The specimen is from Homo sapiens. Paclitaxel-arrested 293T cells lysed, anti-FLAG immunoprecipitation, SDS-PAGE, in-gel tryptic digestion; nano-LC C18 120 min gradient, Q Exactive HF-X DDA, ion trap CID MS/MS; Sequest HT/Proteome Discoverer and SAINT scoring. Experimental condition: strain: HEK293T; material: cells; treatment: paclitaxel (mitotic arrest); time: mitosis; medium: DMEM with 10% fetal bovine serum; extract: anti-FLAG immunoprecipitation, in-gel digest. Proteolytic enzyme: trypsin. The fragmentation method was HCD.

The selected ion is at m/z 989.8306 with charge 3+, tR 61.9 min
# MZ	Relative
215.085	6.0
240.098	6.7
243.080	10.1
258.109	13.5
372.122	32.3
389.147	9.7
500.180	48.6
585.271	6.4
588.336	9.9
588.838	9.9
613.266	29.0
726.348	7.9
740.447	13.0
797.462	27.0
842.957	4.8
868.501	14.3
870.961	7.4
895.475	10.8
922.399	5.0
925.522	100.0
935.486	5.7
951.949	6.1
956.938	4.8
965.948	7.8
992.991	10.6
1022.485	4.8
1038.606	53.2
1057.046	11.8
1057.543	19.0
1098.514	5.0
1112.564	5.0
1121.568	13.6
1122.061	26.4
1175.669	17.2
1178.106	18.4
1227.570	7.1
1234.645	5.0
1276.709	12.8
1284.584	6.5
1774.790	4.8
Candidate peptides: {"C[+39.9949]VEQIIEKDEGPFYTHLGAGPNVAAIR": "likely, 75%", "another sequence or form": "unlikely, 25%"}
Neutral mass: 2966.470 Da
Ion assignments:
740.447,y7
797.462,y8
868.501,y9
925.522,y10
1038.606,y11
1175.669,y12
588.336,y12^2
1276.709,y13
870.961,y17^2
935.486,y18^2
992.991,y19^2
1057.046,y20^2
1121.568,y21^2
1178.106,y22^2
1234.645,y23^2
243.080,b2
372.122,b3
500.180,b4
613.266,b5
726.348,b6
1098.514,b9
1227.570,b10
1284.584,b11
1112.564,y21-H2O^2
1774.790,b15-H2O
215.085,a2
585.271,a5
240.098,internal-EQ-H2O
258.109,internal-EQ
588.838,y12^2 M+1
1057.543,y20^2 M+1
1122.061,y21^2 M+1